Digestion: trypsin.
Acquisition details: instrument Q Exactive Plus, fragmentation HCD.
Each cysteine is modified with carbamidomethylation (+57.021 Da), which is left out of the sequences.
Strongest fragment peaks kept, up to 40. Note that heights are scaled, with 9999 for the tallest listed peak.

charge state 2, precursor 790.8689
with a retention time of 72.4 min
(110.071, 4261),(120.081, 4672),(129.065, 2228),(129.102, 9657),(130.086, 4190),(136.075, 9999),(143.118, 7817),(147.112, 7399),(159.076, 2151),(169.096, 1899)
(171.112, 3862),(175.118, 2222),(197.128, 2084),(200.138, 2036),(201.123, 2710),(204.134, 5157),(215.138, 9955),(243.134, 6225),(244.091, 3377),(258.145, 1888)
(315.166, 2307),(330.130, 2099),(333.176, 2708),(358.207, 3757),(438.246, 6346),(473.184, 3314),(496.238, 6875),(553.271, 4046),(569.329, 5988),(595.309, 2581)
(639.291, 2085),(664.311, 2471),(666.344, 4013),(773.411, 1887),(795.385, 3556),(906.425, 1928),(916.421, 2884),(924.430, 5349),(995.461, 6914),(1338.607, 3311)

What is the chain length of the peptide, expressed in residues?
14 amino acid residues.

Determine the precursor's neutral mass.
Taking the proton mass 1.00728 off the m/z and then multiplying by 2 gives 1579.723 Da.

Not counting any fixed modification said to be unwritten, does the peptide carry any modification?
Modifications to report: none.

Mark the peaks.
147.11 → y1
204.13 → y2
333.18 → y3
496.24 → y4
595.31 → y5
666.34 → y6
795.39 → y7
924.43 → y8
995.46 → y9
1338.61 → y12
243.13 → b2
473.18 → b4
129.10 → y1-H2O
130.09 → y1-NH3
315.17 → y3-H2O
906.43 → y8-H2O
639.29 → b6-H2O
215.14 → a2
143.12 → internal AV-CO
171.11 → internal AV
330.13 → internal AEE
136.08 → immonium Y

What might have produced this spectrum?
1. IEDDLAEEAVYEGK (0.99)

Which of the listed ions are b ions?
b2 and b4.

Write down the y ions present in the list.
y1, y2, y3, y4, y5, y6, y7, y8, y9 and y12.